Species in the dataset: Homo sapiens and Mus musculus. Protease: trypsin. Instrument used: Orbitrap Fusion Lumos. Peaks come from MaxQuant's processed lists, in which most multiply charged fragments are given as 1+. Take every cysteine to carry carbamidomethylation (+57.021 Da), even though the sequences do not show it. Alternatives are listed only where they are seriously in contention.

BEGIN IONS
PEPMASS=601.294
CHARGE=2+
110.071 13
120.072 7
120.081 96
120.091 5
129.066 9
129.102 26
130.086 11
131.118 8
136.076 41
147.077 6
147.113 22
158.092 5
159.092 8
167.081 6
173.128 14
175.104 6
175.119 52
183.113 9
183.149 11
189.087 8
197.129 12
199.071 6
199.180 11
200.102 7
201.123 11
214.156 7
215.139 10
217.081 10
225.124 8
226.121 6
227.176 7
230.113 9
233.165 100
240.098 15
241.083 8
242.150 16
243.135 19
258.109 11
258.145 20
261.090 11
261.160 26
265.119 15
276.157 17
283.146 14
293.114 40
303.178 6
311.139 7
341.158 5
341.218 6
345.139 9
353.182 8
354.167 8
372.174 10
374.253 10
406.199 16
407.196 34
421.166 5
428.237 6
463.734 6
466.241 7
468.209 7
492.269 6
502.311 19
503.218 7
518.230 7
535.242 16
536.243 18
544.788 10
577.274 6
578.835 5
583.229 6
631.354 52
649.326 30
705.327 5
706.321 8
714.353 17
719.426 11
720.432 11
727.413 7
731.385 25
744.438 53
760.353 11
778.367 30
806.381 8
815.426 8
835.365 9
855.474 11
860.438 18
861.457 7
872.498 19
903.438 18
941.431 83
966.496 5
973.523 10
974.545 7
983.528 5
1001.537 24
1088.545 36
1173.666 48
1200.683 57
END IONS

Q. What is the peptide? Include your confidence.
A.
#1 LFYELEMEK - 0.99

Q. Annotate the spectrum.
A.
  120.081 imm. F
  129.102 y1-H2O
  130.086 y1-NH3
  136.076 imm. Y
  147.113 y1
  233.165 a2
  258.145 y2-H2O
  261.160 b2
  276.157 y2
  406.199 internal-YEL
  407.196 y3
  503.218 internal-ELEM
  518.230 y4-H2O
  535.242 internal-YELE
  536.243 y4
  649.326 y5
  760.353 y6-H2O
  778.367 y6
  941.431 y7

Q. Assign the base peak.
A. Peak at m/z 233.165, assigned a2: the first 2 residues (LF), charge 1+, minus CO.